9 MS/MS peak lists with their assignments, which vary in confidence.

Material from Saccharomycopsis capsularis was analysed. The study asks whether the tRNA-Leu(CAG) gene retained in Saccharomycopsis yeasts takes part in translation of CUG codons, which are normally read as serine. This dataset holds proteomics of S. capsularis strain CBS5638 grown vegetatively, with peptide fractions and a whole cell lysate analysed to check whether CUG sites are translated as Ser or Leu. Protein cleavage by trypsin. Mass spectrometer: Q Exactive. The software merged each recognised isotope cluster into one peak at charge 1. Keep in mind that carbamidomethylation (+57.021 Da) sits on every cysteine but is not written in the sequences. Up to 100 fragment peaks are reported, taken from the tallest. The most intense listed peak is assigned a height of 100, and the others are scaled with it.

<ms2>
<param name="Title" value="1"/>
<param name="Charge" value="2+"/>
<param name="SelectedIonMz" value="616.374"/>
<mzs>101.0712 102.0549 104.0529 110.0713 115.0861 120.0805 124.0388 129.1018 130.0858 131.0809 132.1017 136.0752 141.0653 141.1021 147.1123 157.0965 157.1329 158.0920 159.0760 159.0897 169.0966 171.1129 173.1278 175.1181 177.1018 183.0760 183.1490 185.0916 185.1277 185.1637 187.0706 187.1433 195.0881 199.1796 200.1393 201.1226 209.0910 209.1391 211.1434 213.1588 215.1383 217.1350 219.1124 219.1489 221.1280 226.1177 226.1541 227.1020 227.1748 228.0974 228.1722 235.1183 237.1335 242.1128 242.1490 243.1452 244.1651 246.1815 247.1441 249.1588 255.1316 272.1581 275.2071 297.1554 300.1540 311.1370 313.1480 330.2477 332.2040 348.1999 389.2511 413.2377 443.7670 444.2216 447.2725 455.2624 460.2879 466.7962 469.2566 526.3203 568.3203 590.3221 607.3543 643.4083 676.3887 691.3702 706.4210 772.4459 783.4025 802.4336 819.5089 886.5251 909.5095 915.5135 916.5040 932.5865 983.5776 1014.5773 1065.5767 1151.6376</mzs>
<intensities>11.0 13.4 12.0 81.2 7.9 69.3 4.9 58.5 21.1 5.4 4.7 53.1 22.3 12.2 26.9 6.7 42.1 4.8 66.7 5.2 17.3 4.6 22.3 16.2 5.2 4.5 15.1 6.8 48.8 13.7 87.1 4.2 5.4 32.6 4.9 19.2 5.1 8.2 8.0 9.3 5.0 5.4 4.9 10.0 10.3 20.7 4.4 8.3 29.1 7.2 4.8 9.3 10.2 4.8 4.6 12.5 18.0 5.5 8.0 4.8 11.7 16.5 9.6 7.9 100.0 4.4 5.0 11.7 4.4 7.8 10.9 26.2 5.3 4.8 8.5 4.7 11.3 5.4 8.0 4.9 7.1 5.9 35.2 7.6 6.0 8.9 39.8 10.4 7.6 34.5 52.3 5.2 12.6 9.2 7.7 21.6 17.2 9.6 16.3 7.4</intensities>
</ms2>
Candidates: {"DALLLVFANKK": 0.99}
Matched intensity: 41% | Protein match: Arf family GTPase (DASC09_026330, A0AAV5QMB9)
Identified fragments: 120.0805: imm F | 129.1018: y1-H2O | 130.0858: y1-NH3 | 147.1123: y1 | 159.0760: a2 | 187.0706: b2 | 272.1581: a3 | 275.2071: y2 | 300.1540: b3 | 389.2511: y3 | 413.2377: b4 | 460.2879: y4 | 466.7962: y8++ | 526.3203: b5 | 590.3221: y5-NH3 | 607.3543: y5 | 706.4210: y6 | 819.5089: y7 | 932.5865: y8

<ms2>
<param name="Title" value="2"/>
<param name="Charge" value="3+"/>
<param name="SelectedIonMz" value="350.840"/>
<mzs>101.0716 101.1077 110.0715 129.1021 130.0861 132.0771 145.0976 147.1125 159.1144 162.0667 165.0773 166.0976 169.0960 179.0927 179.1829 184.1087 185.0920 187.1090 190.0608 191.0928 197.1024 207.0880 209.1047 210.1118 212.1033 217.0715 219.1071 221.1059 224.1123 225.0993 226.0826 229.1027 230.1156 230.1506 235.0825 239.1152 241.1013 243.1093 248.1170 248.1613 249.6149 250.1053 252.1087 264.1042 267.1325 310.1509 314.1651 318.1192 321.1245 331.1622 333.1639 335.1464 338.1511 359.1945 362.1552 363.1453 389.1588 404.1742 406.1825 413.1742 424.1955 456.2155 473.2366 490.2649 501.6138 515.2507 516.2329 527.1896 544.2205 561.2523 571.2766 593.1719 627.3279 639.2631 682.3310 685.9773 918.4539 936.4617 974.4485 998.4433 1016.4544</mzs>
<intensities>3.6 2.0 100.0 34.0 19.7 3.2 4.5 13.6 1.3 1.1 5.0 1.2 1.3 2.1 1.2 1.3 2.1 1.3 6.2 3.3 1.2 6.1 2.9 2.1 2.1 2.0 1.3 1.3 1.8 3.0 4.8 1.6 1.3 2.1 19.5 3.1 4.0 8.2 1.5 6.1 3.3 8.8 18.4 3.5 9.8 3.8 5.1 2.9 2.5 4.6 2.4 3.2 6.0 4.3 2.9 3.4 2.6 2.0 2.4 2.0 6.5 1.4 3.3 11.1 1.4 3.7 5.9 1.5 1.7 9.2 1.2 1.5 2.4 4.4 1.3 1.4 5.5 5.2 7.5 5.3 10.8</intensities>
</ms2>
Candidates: {"NHTAHNQTK": 0.99}
Matched intensity: 66% | Protein match: 60S ribosomal protein L29 (DASC09_057830, A0AAV5QVA6)
Identified fragments: 101.0716: imm Q | 101.1077: imm K | 110.0715: imm H | 129.1021: y1-H2O | 130.0861: y1-NH3 | 147.1125: y1 | 209.1047: int AH | 212.1033: int QT-H2O | 224.1123: a2 | 230.1156: int QT | 230.1506: y2-H2O | 235.0825: b2-NH3 | 239.1152: int HT | 243.1093: int NQ | 248.1613: y2 | 252.1087: b2 | 310.1509: int HTA | 314.1651: y5++ | 335.1464: b3-H2O | 338.1511: b6++ | 359.1945: y3-NH3 | 406.1825: b4-H2O | 424.1955: b4 | 473.2366: y4-NH3 | 490.2649: y4 | 544.2205: b5-NH3 | 561.2523: b5 | 627.3279: y5 | 918.4539: y8-H2O | 936.4617: y8

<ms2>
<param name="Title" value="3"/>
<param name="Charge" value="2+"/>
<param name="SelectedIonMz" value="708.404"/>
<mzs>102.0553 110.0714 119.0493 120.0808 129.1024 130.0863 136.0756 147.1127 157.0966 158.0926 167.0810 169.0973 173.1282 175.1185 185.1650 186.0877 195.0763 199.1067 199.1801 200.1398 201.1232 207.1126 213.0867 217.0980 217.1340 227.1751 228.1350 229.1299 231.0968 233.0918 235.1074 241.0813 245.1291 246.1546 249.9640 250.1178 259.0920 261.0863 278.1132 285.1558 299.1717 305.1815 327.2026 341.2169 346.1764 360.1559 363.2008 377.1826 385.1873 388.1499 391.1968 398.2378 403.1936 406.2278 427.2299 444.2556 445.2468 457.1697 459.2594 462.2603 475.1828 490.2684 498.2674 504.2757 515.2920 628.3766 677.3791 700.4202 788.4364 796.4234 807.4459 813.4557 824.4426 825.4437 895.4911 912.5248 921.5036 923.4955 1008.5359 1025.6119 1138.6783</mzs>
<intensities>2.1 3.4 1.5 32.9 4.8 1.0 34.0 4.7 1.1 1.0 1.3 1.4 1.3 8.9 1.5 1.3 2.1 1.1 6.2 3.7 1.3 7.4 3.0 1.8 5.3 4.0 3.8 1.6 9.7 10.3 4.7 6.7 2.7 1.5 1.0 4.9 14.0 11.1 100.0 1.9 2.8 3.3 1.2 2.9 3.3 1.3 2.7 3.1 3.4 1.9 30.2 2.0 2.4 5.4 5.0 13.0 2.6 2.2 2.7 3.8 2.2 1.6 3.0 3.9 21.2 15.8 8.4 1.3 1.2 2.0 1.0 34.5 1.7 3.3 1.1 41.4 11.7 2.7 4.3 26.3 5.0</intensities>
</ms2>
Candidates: {"YNILVNAIAPTAR": 0.99}
Matched intensity: 66% | Protein match: Bifunctional hydroxyacyl-CoA dehydrogenase/enoyl-CoA hydratase (DASC09_022300, A0AAV5QK79)
Identified fragments: 136.0756: imm Y | 158.0926: y1-NH3 | 169.0973: int AP | 175.1185: y1 | 186.0877: int NA | 199.1067: int PT | 199.1801: int IL-CO | 200.1398: int NI-CO | 227.1751: int IL | 228.1350: int NI | 229.1299: y2-NH3 | 246.1546: y2 | 250.1178: a2 | 261.0863: b2-NH3 | 278.1132: b2 | 285.1558: int VNA | 299.1717: int NAI | 327.2026: int LVN | 341.2169: int NIL | 363.2008: a3 | 391.1968: b3 | 398.2378: int LVNA | 427.2299: y4-NH3 | 444.2556: y4 | 498.2674: y5-NH3 | 504.2757: b4 | 515.2920: y5 | 628.3766: y6 | 796.4234: y8-NH3 | 813.4557: y8 | 895.4911: y9-NH3 | 912.5248: y9 | 1025.6119: y10

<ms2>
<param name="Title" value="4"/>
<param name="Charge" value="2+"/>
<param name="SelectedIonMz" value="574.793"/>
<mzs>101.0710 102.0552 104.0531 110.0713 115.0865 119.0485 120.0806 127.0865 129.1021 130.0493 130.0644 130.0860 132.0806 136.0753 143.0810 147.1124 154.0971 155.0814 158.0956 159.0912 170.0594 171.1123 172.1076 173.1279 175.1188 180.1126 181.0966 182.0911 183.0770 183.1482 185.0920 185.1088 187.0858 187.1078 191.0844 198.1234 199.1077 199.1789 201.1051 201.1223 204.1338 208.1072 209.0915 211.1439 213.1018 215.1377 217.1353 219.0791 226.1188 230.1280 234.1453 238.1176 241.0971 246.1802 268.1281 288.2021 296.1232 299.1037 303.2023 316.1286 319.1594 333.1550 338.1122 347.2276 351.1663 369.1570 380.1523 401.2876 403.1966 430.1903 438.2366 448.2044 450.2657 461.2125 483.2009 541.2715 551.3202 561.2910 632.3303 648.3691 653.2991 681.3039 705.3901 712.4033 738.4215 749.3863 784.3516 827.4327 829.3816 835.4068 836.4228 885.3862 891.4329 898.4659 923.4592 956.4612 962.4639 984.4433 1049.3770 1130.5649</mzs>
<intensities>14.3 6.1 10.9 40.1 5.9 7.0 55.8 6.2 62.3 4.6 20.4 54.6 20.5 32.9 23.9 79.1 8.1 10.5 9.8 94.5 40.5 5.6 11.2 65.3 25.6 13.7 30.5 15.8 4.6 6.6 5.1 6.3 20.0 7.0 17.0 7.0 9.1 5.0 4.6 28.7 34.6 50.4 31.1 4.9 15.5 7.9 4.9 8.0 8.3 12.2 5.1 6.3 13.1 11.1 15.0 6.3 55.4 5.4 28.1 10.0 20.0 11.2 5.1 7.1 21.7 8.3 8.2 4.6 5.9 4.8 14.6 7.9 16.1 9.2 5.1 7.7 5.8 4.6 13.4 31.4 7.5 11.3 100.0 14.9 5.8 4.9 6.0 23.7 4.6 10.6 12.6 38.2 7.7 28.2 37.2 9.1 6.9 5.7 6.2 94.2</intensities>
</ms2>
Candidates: {"QPSMGPTFGVK": 0.99}
Matched intensity: 40% | Protein match: Trifunctional formate-tetrahydrofolate ligase/methenyltetrahydrofolate cyclohydrolase/methylenetetrahydrofolate dehydrogenase (DASC09_059210, A0AAV5QVI4)
Identified fragments: 101.0710: a1 | 104.0531: imm M | 120.0806: imm F | 129.1021: y1-H2O | 130.0860: y1-NH3 | 147.1124: y1 | 198.1234: a2 | 208.1072: b2-H2O | 209.0915: b2-NH3 | 226.1188: b2 | 246.1802: y2 | 296.1232: b3-NH3 | 303.2023: y3 | 316.1286: int PSM | 403.1966: int GPTF | 450.2657: y4 | 483.2009: b5-H2O | 551.3202: y5 | 648.3691: y6 | 681.3039: b7-H2O | 705.3901: y7 | 836.4228: y8 | 885.3862: b9-H2O | 923.4592: y9 | 984.4433: b10-H2O

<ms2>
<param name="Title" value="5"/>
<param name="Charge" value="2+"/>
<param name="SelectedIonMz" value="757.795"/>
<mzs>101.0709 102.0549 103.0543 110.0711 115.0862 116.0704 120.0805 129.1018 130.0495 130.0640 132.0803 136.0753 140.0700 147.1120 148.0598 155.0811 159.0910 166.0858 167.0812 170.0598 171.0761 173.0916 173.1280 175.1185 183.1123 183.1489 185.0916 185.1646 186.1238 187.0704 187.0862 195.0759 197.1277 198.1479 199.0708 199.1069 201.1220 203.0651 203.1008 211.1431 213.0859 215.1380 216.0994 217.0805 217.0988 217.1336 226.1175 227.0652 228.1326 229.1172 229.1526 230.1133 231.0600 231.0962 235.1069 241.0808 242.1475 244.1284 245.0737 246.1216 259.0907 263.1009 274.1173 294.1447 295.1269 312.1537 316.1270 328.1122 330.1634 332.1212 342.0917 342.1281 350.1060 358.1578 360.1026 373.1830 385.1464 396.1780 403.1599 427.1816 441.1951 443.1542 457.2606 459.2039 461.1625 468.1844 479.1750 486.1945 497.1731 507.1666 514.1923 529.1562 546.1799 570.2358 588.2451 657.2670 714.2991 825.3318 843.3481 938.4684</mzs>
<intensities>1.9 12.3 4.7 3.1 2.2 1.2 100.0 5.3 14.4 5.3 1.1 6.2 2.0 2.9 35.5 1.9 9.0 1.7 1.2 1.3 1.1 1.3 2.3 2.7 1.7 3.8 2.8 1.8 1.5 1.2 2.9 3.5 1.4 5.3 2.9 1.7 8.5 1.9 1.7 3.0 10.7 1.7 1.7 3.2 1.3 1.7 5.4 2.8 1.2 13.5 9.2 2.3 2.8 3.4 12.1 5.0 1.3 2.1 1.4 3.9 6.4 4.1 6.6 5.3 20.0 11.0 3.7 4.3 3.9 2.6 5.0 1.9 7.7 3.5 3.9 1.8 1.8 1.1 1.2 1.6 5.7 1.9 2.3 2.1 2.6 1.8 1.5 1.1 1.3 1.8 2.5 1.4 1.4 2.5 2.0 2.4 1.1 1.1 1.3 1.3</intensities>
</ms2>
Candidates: {"ETVEESWEDDFE": 0.99}
Matched intensity: 69% | Protein match: Ubiquitin-conjugating enzyme E2 2 (DASC09_004810, A0AAV5QEI7)
Identified fragments: 102.0549: a1 | 120.0805: imm F | 130.0495: y1-H2O | 148.0598: y1 | 159.0910: imm W | 173.1280: int TV-CO | 183.1123: int TV-H2O | 199.0708: int ES-H2O | 201.1220: int TV | 203.0651: int DD-CO | 203.1008: a2 | 213.0859: b2-H2O | 217.0805: int ES | 227.0652: int ED-H2O | 229.1172: int VE | 231.0600: int DD | 231.0962: b2 | 235.1069: int DF-CO | 241.0808: int EE-H2O | 245.0737: int ED | 246.1216: int SW-CO | 259.0907: int EE | 263.1009: int DF | 274.1173: int SW | 295.1269: y2 | 312.1537: b3-H2O | 316.1270: int WE | 330.1634: b3 | 342.0917: int EDD-H2O | 358.1578: int VEE | 360.1026: int EDD | 385.1464: int ESW-H2O | 403.1599: int ESW | 441.1951: b4-H2O | 459.2039: b4 | 507.1666: y4-H2O | 546.1799: int WEDD | 570.2358: b5-H2O | 588.2451: b5 | 657.2670: b6-H2O | 843.3481: b7-H2O

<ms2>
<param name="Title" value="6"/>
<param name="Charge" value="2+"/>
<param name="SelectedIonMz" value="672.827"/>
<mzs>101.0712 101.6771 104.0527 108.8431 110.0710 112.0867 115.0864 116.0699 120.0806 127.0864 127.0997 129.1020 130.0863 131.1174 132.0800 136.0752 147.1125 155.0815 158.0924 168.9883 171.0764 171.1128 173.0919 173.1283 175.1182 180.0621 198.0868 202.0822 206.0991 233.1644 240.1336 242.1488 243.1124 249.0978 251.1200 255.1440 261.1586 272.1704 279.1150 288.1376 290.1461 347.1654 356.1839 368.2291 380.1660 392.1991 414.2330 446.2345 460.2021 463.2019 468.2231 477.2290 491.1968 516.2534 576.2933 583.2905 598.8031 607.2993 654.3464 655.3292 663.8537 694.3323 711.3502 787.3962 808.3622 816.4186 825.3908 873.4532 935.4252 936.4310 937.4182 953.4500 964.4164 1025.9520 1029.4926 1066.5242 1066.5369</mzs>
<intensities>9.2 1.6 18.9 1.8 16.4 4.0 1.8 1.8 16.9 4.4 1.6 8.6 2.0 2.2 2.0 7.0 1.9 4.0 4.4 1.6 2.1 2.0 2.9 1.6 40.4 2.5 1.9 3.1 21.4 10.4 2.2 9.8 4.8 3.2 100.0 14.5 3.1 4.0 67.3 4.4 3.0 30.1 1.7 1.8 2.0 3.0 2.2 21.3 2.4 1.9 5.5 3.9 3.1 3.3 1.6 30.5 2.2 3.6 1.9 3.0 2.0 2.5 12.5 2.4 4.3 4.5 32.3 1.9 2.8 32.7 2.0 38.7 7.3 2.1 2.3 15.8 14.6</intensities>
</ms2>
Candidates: {"MFIQNQHVGDR": 0.99}
Matched intensity: 75% | Protein match: Phospho-2-dehydro-3-deoxyheptonate aldolase (DASC09_002700, A0AAV5QEU8)
Identified fragments: 101.0712: imm Q | 104.0527: imm M | 110.0710: imm H | 112.0867: imm R-NH3 | 120.0806: imm F | 158.0924: y1-NH3 | 175.1182: y1 | 233.1644: int FI-CO | 242.1488: int IQ | 251.1200: a2 | 261.1586: int FI | 279.1150: b2 | 290.1461: y2 | 347.1654: y3 | 380.1660: int NQH | 392.1991: b3 | 446.2345: y4 | 468.2231: y8-H2O++ | 477.2290: y8++ | 583.2905: y5 | 607.2993: y10++ | 711.3502: y6 | 808.3622: y7-NH3 | 825.3908: y7 | 936.4310: y8-NH3 | 953.4500: y8 | 1066.5369: y9

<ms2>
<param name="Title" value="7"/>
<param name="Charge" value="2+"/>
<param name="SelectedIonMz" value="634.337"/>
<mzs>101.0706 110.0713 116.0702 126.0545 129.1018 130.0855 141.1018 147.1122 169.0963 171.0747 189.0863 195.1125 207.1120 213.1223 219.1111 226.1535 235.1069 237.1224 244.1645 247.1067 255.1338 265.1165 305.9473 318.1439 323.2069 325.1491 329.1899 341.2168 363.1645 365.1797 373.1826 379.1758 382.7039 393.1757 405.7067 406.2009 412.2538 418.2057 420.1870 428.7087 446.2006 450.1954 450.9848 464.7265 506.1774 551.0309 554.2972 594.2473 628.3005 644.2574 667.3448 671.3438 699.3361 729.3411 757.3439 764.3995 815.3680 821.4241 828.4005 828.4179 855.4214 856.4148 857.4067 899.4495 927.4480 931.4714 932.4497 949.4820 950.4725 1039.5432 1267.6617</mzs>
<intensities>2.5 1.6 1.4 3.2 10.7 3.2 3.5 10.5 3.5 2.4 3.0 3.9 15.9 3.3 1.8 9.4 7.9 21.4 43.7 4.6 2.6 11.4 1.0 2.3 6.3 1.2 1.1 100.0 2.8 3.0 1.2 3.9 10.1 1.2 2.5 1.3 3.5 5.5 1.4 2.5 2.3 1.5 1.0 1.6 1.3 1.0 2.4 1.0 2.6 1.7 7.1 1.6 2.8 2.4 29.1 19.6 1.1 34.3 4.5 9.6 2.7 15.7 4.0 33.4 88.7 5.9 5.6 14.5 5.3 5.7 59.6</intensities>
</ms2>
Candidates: {"IDRENEVAPPK": 0.99}
Matched intensity: 65% | Protein match: Multiprotein-bridging factor 1 (DASC09_013600, A0AAV5QHS5)
Identified fragments: 129.1018: y1-H2O | 130.0855: y1-NH3 | 141.1018: int AP-CO | 147.1122: y1 | 169.0963: int AP | 195.1125: int PP | 226.1535: y2-H2O | 244.1645: y2 | 323.2069: y3-H2O | 341.2168: y3 | 379.1758: b6++ | 412.2538: y4 | 428.7087: b7++ | 628.3005: b5 | 757.3439: b6 | 828.4179: a7 | 856.4148: b7 | 899.4495: a8 | 927.4480: b8 | 1039.5432: y9 | 1267.6617: parent

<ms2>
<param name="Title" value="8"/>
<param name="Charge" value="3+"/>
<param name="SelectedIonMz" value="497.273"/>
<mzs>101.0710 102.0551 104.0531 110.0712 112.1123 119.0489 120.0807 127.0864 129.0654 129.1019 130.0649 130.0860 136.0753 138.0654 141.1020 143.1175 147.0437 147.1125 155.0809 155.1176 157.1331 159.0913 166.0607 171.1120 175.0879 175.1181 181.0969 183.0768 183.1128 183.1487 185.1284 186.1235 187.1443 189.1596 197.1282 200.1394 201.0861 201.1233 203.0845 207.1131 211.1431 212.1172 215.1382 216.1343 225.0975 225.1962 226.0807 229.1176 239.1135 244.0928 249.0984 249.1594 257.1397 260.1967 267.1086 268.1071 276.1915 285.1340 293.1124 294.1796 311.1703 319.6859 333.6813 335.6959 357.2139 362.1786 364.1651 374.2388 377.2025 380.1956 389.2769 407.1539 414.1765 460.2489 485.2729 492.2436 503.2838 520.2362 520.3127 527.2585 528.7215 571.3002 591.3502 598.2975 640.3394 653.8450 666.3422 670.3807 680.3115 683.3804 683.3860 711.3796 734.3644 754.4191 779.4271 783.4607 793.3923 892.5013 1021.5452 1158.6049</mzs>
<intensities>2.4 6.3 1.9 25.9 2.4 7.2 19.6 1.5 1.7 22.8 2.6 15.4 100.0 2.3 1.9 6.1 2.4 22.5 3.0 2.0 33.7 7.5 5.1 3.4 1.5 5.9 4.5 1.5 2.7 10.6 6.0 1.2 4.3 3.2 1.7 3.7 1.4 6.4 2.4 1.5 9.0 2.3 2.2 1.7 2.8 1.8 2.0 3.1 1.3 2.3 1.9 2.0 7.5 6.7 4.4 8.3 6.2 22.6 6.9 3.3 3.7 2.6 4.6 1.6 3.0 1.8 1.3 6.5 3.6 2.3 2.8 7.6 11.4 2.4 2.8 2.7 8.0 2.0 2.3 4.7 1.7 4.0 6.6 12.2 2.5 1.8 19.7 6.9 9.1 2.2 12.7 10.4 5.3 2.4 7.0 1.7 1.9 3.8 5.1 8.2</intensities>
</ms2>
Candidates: {"ALFHELLYENLK": 0.99}
Matched intensity: 67% | Protein match: RNA helicase (DASC09_061680, A0AAV5QVV5)
Identified fragments: 102.0551: imm E | 110.0712: imm H | 120.0807: imm F | 129.1019: y1-H2O | 130.0860: y1-NH3 | 136.0753: imm Y | 147.1125: y1 | 157.1331: a2 | 185.1284: b2 | 226.0807: int EN-H2O | 239.1135: int HE-CO | 244.0928: int EN | 249.0984: int HE-H2O | 257.1397: int FH-CO | 260.1967: y2 | 267.1086: int HE | 285.1340: int FH | 293.1124: int YE | 333.6813: y5++ | 357.2139: y3-NH3 | 374.2388: y3 | 407.1539: int YEN | 414.1765: int FHE | 485.2729: y4-H2O | 503.2838: y4 | 520.2362: int LYEN | 527.2585: int LFHE | 571.3002: y9-NH3++ | 598.2975: b5 | 666.3422: y5 | 683.3860: a6 | 711.3796: b6 | 779.4271: y6 | 892.5013: y7 | 1021.5452: y8 | 1158.6049: y9

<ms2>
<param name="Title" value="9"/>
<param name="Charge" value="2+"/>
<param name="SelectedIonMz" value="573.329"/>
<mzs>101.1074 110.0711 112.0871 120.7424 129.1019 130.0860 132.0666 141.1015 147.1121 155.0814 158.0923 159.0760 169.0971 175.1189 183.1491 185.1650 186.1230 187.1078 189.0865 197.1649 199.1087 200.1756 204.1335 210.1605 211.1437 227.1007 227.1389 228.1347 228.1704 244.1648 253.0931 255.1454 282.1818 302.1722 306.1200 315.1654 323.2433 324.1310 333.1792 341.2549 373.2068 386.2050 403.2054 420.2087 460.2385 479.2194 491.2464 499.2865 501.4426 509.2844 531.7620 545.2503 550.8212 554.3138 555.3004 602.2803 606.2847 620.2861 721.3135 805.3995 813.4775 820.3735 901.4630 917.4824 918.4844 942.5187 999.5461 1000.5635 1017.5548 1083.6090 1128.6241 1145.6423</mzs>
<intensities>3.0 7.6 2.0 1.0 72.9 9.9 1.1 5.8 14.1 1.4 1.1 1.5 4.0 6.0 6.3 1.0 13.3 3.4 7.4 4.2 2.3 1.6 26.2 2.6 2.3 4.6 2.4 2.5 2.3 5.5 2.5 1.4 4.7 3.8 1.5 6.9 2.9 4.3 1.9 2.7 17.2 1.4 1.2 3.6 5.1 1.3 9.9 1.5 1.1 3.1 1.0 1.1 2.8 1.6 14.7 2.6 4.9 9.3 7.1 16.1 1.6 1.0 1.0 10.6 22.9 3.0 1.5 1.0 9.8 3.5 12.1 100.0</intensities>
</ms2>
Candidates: none found